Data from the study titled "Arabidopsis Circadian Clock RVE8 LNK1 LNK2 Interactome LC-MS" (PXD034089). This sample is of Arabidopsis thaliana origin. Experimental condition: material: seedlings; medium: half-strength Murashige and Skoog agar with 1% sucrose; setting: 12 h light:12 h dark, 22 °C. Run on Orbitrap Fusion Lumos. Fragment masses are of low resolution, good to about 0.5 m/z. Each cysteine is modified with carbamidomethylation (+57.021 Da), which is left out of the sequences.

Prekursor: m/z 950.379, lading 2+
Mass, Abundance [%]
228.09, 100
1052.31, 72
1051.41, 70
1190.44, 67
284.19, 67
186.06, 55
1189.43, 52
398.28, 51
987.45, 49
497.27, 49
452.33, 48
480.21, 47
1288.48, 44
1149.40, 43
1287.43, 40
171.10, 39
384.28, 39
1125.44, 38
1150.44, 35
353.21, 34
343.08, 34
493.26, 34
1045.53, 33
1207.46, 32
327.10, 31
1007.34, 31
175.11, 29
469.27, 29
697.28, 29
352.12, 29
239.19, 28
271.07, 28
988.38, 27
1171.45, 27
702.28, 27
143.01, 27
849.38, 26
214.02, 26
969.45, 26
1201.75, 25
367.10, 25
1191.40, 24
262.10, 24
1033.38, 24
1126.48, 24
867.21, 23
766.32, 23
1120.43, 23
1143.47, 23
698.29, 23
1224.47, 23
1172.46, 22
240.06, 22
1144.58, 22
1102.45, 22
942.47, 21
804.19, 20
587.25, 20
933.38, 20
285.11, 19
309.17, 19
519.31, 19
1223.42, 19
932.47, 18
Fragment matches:
ion	m/z
a2	143.01
b2	171.10
y1	175.11
y2	262.10
b3	284.19
b4	398.28
a5	469.27
b5-NH3	480.21
y5	493.26
b5	497.27
y7	697.28
y13 2+	702.28
y8-H3PO4	766.32
y9-H3PO4	867.21
y11-H3PO4	1051.41
y10	1052.31
y11	1149.40
y11 iso1	1150.44
Assignment: GLLNVSS[+79.9663]PSTS[+79.9663]GM[+15.9949]GSSSR
Confidence: likely, 65%
Also possible: GLLNVSS[+79.9663]PST[+79.9663]SGM[+15.9949]GSSSR (unlikely, 15%); GLLNVS[+79.9663]SPSTS[+79.9663]GM[+15.9949]GSSSR (unlikely, 10%)
The fragments leave the site open.
Source protein: Protein REVEILLE 8 (RVE8, Q8RWU3)
Organism: Arabidopsis thaliana
Neutral mass: 1898.743 Da